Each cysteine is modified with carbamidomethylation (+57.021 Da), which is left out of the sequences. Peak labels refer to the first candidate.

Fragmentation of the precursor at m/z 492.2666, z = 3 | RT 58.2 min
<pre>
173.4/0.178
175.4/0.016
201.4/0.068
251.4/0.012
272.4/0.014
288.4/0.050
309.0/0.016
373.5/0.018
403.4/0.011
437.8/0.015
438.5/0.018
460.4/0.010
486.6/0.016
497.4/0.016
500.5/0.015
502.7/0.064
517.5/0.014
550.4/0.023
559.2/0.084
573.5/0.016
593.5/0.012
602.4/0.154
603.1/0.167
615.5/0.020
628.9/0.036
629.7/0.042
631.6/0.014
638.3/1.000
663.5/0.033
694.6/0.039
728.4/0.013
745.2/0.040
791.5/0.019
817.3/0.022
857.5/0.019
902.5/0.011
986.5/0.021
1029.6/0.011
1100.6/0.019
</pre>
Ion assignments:
173.4,a(2)
201.4,b(2)
502.7,y(8) 2+
559.2,y(9) 2+
602.4,y(10) 2+
638.3,y(11) 2+
694.6,y(12) 2+
Plausible peptides:
#1 SLASLEEELRTAR | 0.99
Mods: none | Molecular formula: C61H107N19O23 | Calculated monoisotopic mass: 1473.7787 Da | Error: -0.5 ppm | Matched intensity: 67% | Cleavages seen: 5 of 12 | Organism: Pogona vitticeps | Precursor neutral mass: 1473.778 Da

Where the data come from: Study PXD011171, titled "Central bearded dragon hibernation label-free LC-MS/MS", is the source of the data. Biological source: Pogona vitticeps. Protein cleavage by trypsin. The instrument in this experiment was Orbitrap Fusion Lumos. MS2 resolution: low (0.5 m/z tolerance).